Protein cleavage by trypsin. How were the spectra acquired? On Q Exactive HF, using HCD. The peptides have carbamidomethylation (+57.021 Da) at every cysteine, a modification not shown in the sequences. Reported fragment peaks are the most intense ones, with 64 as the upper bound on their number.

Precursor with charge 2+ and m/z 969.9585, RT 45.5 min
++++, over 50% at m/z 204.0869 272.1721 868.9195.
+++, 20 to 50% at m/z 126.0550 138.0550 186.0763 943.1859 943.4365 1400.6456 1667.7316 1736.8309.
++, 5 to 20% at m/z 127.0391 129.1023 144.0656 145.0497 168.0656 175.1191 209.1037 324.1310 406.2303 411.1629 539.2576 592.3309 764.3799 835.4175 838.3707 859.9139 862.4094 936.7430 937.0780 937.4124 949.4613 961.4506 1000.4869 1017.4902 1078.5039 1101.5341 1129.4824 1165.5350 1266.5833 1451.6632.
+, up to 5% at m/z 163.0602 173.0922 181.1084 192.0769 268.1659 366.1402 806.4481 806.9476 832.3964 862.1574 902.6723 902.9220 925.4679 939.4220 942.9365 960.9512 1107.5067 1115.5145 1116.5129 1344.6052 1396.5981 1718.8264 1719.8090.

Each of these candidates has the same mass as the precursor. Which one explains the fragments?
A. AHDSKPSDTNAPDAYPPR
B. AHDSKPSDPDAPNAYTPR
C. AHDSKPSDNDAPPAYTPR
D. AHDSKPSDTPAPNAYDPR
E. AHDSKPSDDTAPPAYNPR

D

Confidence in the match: 0.99
Fragment annotation: 175.1191 -> y1, 272.1721 -> y2, 832.3964 -> y7, 1000.4869 -> y9, 1101.5341 -> y10, 1400.6456 -> y13, 209.1037 -> b2, 324.1310 -> b3, 411.1629 -> b4, 539.2576 -> b5, 838.3707 -> b8, 939.4220 -> b9, 1107.5067 -> b11, 1667.7316 -> b16, 181.1084 -> a2, 960.9512 -> precursor-H2O²⁺, 961.4506 -> precursor-H2O²⁺ M+1